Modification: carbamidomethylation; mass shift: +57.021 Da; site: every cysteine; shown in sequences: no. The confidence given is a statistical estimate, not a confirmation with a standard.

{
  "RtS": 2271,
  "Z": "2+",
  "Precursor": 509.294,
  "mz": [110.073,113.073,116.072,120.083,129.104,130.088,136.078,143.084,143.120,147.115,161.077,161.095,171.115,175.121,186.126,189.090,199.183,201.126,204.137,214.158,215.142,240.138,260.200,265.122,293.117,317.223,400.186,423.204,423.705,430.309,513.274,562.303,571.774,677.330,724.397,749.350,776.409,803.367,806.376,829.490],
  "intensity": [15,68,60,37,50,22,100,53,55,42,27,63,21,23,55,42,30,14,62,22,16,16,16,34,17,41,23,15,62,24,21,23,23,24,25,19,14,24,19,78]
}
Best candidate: LLEM[Oxidation]GITPK
Certainty: 60%
Could also be: something else 40%
Precursor neutral mass: 1016.573 Da
Annotation: 147.115 y1, 130.088 y1-NH3, 199.183 a2

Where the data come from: Enzyme used for proteolysis: trypsin. Measured on Q Exactive HF-X (HCD).